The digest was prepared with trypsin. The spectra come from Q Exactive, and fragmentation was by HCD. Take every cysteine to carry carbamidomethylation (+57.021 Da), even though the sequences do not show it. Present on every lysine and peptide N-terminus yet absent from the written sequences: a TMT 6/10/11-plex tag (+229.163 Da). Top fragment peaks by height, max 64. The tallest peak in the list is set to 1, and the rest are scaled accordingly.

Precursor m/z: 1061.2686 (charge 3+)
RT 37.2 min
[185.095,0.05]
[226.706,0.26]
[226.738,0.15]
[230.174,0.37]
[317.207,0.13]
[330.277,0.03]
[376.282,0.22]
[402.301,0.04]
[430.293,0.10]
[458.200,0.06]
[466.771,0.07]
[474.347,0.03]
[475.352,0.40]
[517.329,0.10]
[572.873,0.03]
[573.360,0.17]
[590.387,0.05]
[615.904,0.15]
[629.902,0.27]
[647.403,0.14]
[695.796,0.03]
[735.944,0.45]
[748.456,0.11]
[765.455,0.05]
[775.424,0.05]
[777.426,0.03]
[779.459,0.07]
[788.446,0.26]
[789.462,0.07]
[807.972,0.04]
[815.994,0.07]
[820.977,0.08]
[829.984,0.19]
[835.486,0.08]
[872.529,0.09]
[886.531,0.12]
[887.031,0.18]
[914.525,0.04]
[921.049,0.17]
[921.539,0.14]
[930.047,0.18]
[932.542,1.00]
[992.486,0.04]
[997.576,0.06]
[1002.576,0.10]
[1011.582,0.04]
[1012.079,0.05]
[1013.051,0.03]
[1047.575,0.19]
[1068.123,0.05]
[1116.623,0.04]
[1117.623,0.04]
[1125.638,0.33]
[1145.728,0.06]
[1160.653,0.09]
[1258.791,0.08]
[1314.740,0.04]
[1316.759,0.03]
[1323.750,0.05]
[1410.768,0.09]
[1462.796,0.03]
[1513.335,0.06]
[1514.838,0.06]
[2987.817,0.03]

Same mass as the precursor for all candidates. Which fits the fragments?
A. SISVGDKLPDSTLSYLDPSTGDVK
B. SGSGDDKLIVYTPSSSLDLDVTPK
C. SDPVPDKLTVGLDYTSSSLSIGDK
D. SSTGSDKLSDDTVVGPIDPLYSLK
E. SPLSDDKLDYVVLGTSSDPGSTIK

Candidate A: SISVGDKLPDSTLSYLDPSTGDVK. The number of matched b and y ions is 26 for A, 3 for B, 4 for C, 4 for D and 4 for E.

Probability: 0.99
Fragment assignments: 185.095 int. PS; 230.174 intact tag; 317.207 b1; 376.282 y1; 402.301 a2; 430.293 b2; 458.200 int. PSTGD; 466.771 y7 2+; 475.352 y2; 517.329 b3; 573.360 b7 2+; 590.387 y3; 629.902 b8 2+; 647.403 y4; 735.944 b10 2+; 748.456 y5; 779.459 b11 2+; 788.446 b6; 789.462 b6 isotope; 820.977 b12-H2O 2+; 829.984 b12 2+; 835.486 y6; 886.531 b13 2+; 887.031 b13 2+ isotope; 914.525 y7-H2O; 921.049 b14-H2O 2+; 921.539 b14-NH3 2+; 930.047 b14 2+; 932.542 y7; 1002.576 b15-H2O 2+; 1011.582 b15 2+; 1012.079 b15 2+ isotope; 1047.575 y8; 1068.123 b16 2+; 1116.623 b17-H2O 2+; 1125.638 b17 2+; 1160.653 y9; 1258.791 b8; 1410.768 y11